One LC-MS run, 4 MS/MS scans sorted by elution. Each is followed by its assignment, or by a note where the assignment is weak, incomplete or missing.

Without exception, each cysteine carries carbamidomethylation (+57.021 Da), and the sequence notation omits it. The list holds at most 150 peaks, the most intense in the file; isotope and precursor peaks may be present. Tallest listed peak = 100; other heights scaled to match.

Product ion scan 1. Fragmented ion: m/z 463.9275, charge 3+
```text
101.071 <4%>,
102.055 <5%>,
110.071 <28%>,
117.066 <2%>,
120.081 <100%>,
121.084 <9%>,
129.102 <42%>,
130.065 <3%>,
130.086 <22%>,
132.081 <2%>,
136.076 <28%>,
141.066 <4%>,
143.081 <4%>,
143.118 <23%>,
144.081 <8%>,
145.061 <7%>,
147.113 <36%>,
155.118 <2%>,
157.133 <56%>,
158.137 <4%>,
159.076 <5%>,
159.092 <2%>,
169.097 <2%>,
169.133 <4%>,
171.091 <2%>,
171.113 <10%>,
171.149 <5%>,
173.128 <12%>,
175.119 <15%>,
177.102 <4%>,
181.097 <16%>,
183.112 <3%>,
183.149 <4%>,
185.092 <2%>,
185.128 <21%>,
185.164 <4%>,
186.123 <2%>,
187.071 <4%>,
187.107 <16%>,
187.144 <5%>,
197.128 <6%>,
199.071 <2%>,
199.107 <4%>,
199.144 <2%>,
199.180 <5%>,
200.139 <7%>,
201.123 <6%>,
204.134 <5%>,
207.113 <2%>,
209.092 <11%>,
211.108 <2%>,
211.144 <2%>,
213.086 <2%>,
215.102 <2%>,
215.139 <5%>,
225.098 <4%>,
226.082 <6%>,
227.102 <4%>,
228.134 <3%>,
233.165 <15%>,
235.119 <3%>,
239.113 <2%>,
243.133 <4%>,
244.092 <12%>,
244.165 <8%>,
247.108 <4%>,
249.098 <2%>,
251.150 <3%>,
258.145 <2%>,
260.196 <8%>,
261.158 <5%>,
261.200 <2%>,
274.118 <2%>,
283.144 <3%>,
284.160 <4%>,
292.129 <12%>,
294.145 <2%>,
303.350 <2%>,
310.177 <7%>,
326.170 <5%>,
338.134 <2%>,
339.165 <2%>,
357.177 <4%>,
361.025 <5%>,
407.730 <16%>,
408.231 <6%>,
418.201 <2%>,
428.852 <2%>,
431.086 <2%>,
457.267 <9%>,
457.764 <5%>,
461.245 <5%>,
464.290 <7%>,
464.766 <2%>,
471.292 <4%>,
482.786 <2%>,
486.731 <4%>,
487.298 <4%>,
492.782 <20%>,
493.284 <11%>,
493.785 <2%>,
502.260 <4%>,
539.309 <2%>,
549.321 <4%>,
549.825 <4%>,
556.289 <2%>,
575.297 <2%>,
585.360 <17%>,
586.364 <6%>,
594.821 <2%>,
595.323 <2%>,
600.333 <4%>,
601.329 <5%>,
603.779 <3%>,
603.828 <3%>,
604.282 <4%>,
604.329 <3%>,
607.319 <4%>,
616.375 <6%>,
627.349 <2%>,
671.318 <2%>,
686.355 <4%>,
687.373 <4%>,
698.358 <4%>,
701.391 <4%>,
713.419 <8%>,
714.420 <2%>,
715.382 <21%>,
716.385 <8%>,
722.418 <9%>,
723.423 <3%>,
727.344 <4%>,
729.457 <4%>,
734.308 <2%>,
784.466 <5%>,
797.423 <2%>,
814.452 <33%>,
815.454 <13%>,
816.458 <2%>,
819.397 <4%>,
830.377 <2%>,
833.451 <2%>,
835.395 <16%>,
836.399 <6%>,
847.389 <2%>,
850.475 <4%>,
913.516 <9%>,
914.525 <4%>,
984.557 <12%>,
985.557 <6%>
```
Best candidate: SGFIAVVGRPNSGK with an M+1 precursor (confidence 0.99)
Peak assignments: 120.081 = imm F; 129.102 = y1-H2O; 147.113 = y1; 814.452 = y8; 130.086 = y1-NH3; 715.382 = y7; 492.782 = b10 2+; 407.730 = y8 2+; 187.107 = y2-NH3; 815.454 = y8 13C; 292.129 = b3; 984.557 = b10; 493.284 = b10 2+ 13C; 457.267 = y9 2+; 913.516 = y9; 121.084 = imm F 13C; 716.385 = y7 13C; 145.061 = b2; 408.231 = y8 2+ 13C; 985.557 = b10 13C; 204.134 = y2; 502.260 = y5; 549.825 = y11 2+ 13C; 698.358 = y7-NH3; 914.525 = y9 13C; 549.321 = y11 2+; 493.785 = b10 2+ 13C2; 117.066 = a2; 797.423 = y8-NH3; 186.123 = y2-H2O; 816.458 = y8 13C2; 274.118 = b3-H2O

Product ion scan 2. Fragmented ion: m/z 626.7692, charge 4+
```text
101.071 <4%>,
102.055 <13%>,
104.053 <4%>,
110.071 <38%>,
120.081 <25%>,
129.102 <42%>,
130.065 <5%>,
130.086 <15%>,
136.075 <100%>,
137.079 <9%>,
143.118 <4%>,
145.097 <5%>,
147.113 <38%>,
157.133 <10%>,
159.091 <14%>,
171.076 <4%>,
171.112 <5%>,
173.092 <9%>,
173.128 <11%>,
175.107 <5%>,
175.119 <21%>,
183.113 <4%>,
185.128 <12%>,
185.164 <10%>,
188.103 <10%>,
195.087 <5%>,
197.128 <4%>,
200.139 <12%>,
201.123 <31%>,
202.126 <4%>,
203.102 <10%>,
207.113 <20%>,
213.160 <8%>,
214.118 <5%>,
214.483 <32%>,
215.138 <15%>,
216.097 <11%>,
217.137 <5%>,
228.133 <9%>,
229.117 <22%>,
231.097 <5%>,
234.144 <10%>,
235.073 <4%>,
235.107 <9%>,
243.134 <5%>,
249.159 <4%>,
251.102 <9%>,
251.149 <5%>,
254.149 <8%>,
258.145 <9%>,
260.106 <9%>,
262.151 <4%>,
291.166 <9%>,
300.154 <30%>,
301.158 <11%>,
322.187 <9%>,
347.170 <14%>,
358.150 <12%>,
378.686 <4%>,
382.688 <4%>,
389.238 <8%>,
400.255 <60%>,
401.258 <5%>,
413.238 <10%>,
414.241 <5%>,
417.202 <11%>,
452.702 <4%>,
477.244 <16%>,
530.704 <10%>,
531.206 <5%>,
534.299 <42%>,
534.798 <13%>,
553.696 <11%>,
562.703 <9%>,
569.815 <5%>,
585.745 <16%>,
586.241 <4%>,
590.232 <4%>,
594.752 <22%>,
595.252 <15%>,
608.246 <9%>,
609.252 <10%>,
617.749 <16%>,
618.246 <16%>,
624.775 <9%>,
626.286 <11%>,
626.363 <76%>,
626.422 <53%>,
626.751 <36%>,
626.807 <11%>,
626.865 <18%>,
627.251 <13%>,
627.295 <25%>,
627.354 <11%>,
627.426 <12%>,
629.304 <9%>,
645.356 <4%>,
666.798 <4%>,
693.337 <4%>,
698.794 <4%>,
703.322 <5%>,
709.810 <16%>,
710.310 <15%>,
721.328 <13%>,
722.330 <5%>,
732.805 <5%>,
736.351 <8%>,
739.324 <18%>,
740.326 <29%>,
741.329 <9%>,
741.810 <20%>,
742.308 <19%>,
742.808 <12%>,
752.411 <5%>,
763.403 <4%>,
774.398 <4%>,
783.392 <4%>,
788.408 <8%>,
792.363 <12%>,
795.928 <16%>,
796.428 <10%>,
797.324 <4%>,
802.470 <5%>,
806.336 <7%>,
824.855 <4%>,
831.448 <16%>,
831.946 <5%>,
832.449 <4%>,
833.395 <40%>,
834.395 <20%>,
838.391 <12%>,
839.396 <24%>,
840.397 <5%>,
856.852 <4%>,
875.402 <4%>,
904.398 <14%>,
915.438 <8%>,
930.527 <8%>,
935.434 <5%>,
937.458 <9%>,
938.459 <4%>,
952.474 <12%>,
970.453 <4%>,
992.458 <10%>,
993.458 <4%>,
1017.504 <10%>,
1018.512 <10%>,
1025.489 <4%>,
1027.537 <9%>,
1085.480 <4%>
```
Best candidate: YGH(+15.99)FSLATESM(+15.99)YDHPMQWGSK (confidence 0.40)
Peak assignments: 136.075 = imm Y; 129.102 = y1-H2O; 833.395 = y7; 147.113 = y1; 110.071 = imm H; 120.081 = imm F; 834.395 = y7 13C; 741.810 = y12 2+; 742.308 = y12 2+ 13C; 709.810 = y12-CH4SO 2+; 477.244 = y4; 710.310 = y12-CH4SO 2+ 13C; 130.086 = y1-NH3; 159.091 = imm W; 721.328 = b6; 102.055 = imm E; 358.150 = int. GH(+15.99)F; 742.808 = y12 2+ 13C2; 792.363 = b7; 417.202 = y7 2+; 234.144 = y2; 608.246 = b5; 624.775 = y10 2+; 291.166 = y3; 137.079 = imm Y 13C; 806.336 = y13 2+; 703.322 = b6-H2O; 722.330 = b6 13C; 732.805 = y12-H2O 2+; 104.053 = imm M; 693.337 = a6; 590.232 = b5-H2O; 101.071 = imm Q; 856.852 = y14 2+; 797.324 = y13-H2O 2+; 970.453 = y8; 1085.480 = y9; 875.402 = b8-H2O; 824.855 = y14-CH4SO 2+

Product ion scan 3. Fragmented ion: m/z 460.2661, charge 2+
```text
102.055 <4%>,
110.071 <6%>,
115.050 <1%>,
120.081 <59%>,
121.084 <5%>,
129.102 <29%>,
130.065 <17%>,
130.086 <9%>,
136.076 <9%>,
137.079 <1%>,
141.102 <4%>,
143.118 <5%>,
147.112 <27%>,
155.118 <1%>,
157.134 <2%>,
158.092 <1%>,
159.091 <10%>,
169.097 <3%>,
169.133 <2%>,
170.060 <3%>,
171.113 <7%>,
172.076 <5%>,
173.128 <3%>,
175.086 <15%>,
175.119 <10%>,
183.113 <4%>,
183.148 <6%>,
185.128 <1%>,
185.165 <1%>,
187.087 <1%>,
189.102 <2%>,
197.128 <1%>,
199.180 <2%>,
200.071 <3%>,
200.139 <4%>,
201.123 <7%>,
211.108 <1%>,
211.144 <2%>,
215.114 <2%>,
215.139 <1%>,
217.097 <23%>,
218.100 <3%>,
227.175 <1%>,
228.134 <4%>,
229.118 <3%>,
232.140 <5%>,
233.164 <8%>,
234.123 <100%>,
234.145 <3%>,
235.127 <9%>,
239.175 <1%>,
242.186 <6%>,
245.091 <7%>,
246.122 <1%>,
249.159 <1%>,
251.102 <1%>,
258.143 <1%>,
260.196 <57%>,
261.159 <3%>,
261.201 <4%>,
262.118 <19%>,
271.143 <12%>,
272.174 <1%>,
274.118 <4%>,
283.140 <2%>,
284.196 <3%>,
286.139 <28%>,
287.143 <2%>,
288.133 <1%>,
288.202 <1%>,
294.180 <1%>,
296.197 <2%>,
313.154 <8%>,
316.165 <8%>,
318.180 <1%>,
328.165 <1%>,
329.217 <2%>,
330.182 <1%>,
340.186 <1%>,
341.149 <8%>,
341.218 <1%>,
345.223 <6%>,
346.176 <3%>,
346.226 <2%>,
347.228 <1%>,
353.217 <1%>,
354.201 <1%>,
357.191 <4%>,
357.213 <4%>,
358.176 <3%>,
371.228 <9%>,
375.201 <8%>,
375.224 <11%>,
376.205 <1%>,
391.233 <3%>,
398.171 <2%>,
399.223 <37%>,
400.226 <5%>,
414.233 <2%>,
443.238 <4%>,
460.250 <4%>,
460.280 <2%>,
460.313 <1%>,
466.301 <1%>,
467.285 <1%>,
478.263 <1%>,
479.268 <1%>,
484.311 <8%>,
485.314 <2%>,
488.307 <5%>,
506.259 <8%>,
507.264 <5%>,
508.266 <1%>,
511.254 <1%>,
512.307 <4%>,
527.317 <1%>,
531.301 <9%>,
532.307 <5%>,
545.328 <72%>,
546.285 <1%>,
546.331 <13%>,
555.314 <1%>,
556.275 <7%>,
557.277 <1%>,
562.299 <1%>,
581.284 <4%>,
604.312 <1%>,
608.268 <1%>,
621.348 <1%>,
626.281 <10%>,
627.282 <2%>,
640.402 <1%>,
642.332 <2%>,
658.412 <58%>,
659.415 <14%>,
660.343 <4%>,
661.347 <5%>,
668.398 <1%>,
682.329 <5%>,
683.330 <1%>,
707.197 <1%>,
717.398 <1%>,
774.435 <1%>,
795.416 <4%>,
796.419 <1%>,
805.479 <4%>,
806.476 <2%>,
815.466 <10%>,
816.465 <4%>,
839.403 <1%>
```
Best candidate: no confident match

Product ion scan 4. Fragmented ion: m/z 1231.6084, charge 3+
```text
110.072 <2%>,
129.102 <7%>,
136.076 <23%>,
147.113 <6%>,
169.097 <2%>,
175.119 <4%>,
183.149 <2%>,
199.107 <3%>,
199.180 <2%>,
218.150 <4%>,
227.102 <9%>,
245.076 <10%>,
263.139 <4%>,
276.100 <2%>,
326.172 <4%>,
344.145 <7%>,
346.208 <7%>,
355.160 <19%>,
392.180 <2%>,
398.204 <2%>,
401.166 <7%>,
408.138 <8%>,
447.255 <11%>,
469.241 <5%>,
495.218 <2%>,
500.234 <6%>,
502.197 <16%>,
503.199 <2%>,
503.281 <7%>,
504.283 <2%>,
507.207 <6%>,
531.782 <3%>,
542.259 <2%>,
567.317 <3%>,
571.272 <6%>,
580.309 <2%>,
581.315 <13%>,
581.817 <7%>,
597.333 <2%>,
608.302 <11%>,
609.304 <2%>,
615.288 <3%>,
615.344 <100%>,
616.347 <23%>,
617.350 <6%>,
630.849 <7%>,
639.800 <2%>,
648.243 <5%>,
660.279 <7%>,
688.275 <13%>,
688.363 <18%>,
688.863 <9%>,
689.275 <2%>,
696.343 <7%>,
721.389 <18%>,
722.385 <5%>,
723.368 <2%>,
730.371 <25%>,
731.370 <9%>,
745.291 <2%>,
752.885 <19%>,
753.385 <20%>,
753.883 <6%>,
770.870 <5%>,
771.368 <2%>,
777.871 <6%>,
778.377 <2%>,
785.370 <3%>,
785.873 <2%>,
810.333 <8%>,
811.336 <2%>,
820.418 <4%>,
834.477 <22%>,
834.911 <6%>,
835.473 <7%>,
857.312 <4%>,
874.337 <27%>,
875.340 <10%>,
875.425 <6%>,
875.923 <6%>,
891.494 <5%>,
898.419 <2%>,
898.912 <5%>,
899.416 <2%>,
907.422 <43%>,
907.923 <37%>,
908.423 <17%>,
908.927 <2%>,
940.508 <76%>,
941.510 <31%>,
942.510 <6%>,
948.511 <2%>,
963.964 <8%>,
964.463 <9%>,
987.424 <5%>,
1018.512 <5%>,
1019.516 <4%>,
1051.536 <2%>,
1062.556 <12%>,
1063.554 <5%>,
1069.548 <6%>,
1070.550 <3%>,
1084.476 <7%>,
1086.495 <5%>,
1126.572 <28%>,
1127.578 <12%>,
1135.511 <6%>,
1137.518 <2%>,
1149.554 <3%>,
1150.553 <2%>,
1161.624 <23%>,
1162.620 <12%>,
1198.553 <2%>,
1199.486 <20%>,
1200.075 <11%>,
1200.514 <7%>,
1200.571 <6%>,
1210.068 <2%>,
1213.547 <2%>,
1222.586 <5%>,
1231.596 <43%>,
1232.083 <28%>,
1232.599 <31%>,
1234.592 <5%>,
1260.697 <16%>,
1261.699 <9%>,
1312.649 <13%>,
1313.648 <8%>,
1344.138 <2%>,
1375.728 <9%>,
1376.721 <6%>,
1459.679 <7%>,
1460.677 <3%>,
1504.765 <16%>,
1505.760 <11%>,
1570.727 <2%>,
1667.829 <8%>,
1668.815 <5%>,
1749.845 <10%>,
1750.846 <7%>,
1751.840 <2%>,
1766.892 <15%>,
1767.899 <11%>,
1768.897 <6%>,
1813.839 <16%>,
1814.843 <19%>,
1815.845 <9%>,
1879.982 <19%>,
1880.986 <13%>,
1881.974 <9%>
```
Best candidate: IIDEHIIGGNVVEEYVIPEQM(+15.99)WGEPIDPASQAK (confidence 0.85)
Peak assignments: 136.076 = imm Y; 1161.624 = b11; 834.477 = b7; 721.389 = b6; 1260.697 = b12; 581.315 = b11 2+; 1062.556 = b10; 1162.620 = b11 13C; 608.302 = b5; 1261.699 = b12 13C; 835.473 = b7 13C; 346.208 = y3; 129.102 = y1-H2O; 581.817 = b11 2+ 13C; 630.849 = b12 2+; 147.113 = y1; 1063.554 = b10 13C; 891.494 = b8; 218.150 = y2; 531.782 = b10 2+; 199.180 = a2; 609.304 = b5 13C; 580.309 = a5; 1051.536 = b19-H2O 2+; 110.072 = imm H; 948.511 = b9

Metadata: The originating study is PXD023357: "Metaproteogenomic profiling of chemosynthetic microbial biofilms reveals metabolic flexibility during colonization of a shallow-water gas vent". The sample: organism: microbial mat metagenome (Epsilon- and Gammaproteobacteria); material: filamentous microbial biofilm; setting: shallow-water marine gas vent, about 3 m depth; extract: total protein, Laemmli buffer and urea, in-gel trypsin digest; method: label-free nanoLC-MS/MS, C18, Q Exactive HF, data-dependent acquisition. The protein sample was treated with trypsin for digestion.